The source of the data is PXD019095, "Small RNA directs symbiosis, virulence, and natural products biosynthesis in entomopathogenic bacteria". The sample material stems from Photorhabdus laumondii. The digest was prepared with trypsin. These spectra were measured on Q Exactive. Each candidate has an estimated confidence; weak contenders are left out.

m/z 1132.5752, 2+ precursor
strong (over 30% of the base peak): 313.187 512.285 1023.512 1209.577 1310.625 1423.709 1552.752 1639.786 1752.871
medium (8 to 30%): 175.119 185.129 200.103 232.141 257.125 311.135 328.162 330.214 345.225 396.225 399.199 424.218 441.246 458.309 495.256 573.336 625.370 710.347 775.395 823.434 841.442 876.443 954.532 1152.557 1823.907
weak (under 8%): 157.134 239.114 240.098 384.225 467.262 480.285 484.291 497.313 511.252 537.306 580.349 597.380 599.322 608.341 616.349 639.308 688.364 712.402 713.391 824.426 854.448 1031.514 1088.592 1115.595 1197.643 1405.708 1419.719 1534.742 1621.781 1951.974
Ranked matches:
* LAQQALSEITGEFTSDDLLGR (0.99)
Modified residues: none
Monoisotopic mass: 2263.1332 Da
Mass error: +1.2 ppm
Matched intensity: 86%
Bonds covered: 19 of 20
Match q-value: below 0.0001
Source protein: tRNA modification GTPase MnmE (mnmE, Q7MAX1)
Residues: 425-445
Stretches of unproven order: L1-A2
Assigned peaks:
* 157.134 = a2
* 175.119 = y1
* 185.129 = b2
* 200.103 = internal-AQ
* 232.141 = y2
* 257.125 = internal-QQ
* 313.187 = b3
* 328.162 = internal-AQQ
* 345.225 = y3
* 399.199 = internal-AQQA
* 424.218 = b4-NH3
* 441.246 = b4
* 458.309 = y4
* 484.291 = a5
* 495.256 = b5-NH3
* 512.285 = b5
* 573.336 = y5
* 597.380 = a6
* 608.341 = b6-NH3
* 625.370 = b6
* 688.364 = y6
* 712.402 = b7
* 775.395 = y7
* 823.434 = b8-H2O
* 824.426 = b8-H2O iso1
* 841.442 = b8
* 876.443 = y8
* 954.532 = b9
* 1023.512 = y9
* 1031.514 = y19-H2O++
* 1152.557 = y10
* 1209.577 = y11
* 1310.625 = y12
* 1405.708 = y13-H2O
* 1423.709 = y13
* 1534.742 = y14-H2O
* 1552.752 = y14
* 1621.781 = y15-H2O
* 1639.786 = y15
* 1752.871 = y16
* 1823.907 = y17
* 1951.974 = y18